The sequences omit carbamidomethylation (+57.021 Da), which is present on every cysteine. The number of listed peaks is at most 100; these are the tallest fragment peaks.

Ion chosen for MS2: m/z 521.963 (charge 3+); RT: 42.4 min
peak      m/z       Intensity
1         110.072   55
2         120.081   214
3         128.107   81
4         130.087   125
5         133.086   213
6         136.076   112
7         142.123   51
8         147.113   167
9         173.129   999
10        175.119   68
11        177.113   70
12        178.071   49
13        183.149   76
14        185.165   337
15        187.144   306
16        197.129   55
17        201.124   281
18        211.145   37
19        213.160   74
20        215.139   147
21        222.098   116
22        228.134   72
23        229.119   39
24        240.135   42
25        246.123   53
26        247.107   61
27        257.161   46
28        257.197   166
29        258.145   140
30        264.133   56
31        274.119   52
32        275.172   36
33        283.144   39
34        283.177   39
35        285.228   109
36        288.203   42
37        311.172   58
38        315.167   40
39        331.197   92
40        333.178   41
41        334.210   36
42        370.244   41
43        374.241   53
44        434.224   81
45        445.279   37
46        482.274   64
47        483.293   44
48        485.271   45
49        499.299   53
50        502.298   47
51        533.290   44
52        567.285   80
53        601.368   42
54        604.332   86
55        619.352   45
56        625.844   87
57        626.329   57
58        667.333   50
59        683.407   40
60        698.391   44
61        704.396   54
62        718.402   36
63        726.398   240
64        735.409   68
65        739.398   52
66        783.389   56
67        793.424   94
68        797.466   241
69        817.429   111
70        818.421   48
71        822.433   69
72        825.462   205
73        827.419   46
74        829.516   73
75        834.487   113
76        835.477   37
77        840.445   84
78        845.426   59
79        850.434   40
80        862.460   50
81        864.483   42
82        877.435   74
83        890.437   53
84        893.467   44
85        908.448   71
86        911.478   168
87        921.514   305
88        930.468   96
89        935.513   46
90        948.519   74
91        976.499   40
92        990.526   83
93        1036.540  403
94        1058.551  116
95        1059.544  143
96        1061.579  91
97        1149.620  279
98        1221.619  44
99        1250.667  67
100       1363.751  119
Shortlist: no confident match
Neutral mass: 1562.867 Da

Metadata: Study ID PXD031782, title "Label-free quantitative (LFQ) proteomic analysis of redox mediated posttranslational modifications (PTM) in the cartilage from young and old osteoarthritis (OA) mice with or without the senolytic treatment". The sample was taken from Mus musculus. The sample: strain: C57BL/6; material: knee joint cartilage; health: osteoarthritis (anterior cruciate ligament transection). Digestion of the proteins employed trypsin. Analysis was carried out on Q Exactive HF.